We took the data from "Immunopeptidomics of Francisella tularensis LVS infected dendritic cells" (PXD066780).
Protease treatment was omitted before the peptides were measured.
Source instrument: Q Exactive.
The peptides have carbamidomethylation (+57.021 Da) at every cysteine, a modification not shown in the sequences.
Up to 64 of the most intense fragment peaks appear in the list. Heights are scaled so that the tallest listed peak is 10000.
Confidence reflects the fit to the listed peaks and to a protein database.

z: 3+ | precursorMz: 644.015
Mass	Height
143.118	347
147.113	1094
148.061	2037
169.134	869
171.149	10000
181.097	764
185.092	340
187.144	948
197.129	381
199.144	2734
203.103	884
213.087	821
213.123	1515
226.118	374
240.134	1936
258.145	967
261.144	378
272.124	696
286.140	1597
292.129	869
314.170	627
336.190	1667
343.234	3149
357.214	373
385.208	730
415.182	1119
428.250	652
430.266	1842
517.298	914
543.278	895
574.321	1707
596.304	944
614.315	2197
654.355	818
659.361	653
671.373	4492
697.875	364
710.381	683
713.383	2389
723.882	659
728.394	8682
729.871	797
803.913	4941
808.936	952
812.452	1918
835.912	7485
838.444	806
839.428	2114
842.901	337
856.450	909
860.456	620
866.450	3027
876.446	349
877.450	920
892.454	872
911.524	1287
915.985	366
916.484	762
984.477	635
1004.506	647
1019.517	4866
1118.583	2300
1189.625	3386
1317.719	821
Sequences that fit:
* VVDGLEKAVYQGPGSSPVK [almost certain, 99%]
Elemental formula: C86H140N22O28
Matched intensity: 68%
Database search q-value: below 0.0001
Protein match: Catechol O-methyltransferase (Comt, O88587)
Order not fixed by the main ion series: G4-L5, P17-V18
Peaks accounted for:
147.113,y1
343.234,y3
430.266,y4
517.298,y5
574.321,y6
671.373,y7
336.190,y7^2
728.394,y8
856.450,y9
1019.517,y10
1118.583,y11
1189.625,y12
1317.719,y13
659.361,y13^2
723.882,y14^2
808.936,y16^2
866.450,y17^2
915.985,y18^2
199.144,b2
314.170,b3
812.452,b8
911.524,b9
710.381,y8-H2O
838.444,y9-H2O
839.428,y9-NH3
171.149,a2
169.134,int. PV-CO
185.092,int. SP
197.129,int. PV
240.134,int. EK-H2O
258.145,int. EK
272.124,int. VDG
286.140,int. DGL
292.129,int. YQ
385.208,int. VDGL
415.182,int. DGLE
428.250,int. GLEK
916.484,y18^2+i